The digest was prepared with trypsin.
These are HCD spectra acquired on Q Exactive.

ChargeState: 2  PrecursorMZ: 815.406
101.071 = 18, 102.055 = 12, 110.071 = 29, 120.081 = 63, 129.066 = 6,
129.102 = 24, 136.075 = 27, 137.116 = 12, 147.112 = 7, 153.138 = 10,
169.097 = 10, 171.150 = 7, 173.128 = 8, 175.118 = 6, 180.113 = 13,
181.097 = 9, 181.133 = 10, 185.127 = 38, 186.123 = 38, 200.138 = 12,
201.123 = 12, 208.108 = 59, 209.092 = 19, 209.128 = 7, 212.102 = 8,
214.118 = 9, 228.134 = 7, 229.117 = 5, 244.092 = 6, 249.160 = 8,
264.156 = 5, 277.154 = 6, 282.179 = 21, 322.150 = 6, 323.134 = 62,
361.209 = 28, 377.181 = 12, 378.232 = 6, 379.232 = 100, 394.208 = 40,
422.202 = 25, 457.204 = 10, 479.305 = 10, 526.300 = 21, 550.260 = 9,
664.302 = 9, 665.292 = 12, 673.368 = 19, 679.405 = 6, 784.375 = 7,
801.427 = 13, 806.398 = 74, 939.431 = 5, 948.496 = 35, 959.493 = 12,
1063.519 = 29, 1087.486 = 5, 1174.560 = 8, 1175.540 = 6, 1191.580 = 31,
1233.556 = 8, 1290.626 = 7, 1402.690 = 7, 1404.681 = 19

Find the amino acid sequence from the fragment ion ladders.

Precursor m/z 815.406 at 2+ works out to 1628.797 Da neutral mass.

Reading from the C-terminal end, the y series starts at water plus a proton (19.018):
y1 185.127: +166.109 = R(+10.01)
y2 282.179: +97.052 = P
y3 379.232: +97.053 = P
y4 526.300: +147.068 = F
y5 673.368: +147.068 = F
y6 801.427: +128.059 = Q
y7 948.496: +147.069 = F
y8 1063.519: +115.023 = D
y9 1191.580: +128.061 = Q
y11 1404.681: +213.101 = a gap (could be N + V, in either order)
Last y ion to whole peptide (MH+): 225.12 = a gap (could be P + Q, in either order)

The steps fix <gap 225.12><gap 213.101>QDFQFFPPR(+10), where a mass stands for residues that they leave open.

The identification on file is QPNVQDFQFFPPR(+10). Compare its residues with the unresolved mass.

225.12: QP, 225.111 by calculation
213.101: NV, 213.111 by calculation
Peptide mass: 1628.797 Da (calculated).

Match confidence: almost certain
Peaks accounted for: a1 (101.071); immonium F (120.081); y1 (185.127); int. NV-28 (186.123); int. VQ-28 (200.138); b2-18 (208.108); b2-17 (209.092); int. PN (212.102); int. NV (214.118); int. VQ (228.134); int. QD (244.092); y2 (282.179); b3-18 (322.150); b3-17 (323.134); y3 (379.232); b4-17 (422.202); int. NVQD (457.204); y4 (526.300); b5-17 (550.260); b6-18 (664.302); b6-17 (665.292); y5 (673.368); y6 (801.427); parent-18^2+ (806.398); b8-18 (939.431); y7 (948.496); y8 (1063.519); b9-17 (1087.486); y9-17 (1174.560); y9 (1191.580); b10-18 (1233.556); y11 (1404.681)